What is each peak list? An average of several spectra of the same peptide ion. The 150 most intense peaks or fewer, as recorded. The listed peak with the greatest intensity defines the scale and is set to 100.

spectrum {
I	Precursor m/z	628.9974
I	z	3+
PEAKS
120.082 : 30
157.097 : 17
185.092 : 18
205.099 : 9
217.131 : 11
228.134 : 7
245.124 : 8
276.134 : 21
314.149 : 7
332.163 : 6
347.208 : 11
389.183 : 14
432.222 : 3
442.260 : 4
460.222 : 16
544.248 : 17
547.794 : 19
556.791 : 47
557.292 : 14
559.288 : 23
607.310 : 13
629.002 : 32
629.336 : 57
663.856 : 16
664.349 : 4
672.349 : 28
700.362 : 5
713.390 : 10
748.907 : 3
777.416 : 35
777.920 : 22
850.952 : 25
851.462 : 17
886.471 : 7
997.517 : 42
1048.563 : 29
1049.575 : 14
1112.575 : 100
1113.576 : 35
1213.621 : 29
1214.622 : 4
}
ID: SPFGAVITPETLKYM(ox)SK
Certainty: near certain
Other possibilities: none
Mods: oxidation on M15 | Molecular formula: C86H137N19O26S | Intensity explained: 88% | Order taken from the database: S1-P2, P9-E10, T11-K13, Y14-K17
Interpreted peaks: y4 = 544.248; y7 +TLK = 886.471; y9 +PE = 1112.575; y9(2+) = 556.791; y10(2+) +T = 607.310; y11(2+) +I = 663.856; y12(2+) +V = 713.390; y13(2+) +A = 748.907; y14(2+) +G = 777.416; y15(2+) +F = 850.952; b2 +SP = 185.092; b3 +F = 332.163; b4 +G = 389.183; b5 +A = 460.222; b6 +V = 559.288; y8-18 = 997.517; y9-64 = 1048.563; y9-18(2+) = 547.794; b3-18 = 314.149; a2 = 157.097; a5 = 432.222; precursor(3+) = 629.002; internal-FG = 205.099; internal-GAV = 228.134; internal-FGA = 276.134; immonium F = 120.082; y9(2+) iso1 = 557.292; precursor(3+) iso1 = 629.336; y11(2+) iso1 = 664.349; y14(2+) iso1 = 777.920; y15(2+) iso1 = 851.462; y9-64 iso1 = 1049.575; y9 iso1 = 1113.576

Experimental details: Species: Zea mays. The method of fragmentation was CID.